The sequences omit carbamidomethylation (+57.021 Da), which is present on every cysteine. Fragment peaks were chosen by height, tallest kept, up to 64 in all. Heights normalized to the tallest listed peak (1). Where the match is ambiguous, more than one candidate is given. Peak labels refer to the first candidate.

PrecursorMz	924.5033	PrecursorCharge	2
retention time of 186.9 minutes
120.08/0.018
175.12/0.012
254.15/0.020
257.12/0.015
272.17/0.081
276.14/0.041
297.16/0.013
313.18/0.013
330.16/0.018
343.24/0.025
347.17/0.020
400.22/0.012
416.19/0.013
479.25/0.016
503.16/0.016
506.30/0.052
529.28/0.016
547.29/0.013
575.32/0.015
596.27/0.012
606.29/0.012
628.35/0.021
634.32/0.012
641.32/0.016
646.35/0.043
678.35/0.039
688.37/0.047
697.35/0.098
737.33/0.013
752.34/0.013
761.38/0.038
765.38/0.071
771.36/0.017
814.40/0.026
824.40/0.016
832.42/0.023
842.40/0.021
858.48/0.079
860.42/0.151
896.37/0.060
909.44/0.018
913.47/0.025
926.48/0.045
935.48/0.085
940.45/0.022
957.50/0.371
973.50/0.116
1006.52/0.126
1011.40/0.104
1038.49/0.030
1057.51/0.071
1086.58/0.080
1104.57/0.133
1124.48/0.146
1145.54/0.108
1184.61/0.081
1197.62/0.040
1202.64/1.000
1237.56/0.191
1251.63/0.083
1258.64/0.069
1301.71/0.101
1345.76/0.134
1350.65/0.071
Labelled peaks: 343.24 [y3]; 506.30 [y4]; 678.35 [y6]; 765.38 [y7]; 935.48 [y9]; 1006.52 [y10]; 1202.64 [y12]; 1301.71 [y13]; 276.14 [b2]; 347.17 [b3]; 547.29 [b5]; 646.35 [b6]; 416.19 [b4-H2O]; 529.28 [b5-H2O]; 628.35 [b6-H2O]; 400.22 [int QASL]; 120.08 [immonium F]
Suggested sequence: FQASLVPVAGLSGDYPVK [0.99]
PTMs: none | Theoretical neutral mass: 1846.9829 Da | Error: +4.9 ppm | Matched intensity: 38% | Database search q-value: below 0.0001 | Source protein: Uncharacterized protein (BN1205_027560, B6KRG4) | Position in protein: 172-189 | Organism: Toxoplasma gondii | Observed mass: 1846.992 Da | Order taken from the database: F1-Q2, S4-L5, P7-V8, G10-L11, G13-D14, P16-K18

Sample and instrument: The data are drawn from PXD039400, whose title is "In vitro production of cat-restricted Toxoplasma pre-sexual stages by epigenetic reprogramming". The study's record names Homo sapiens and Toxoplasma gondii RH. Protease for the digest: trypsin. Spectra from Q Exactive HF.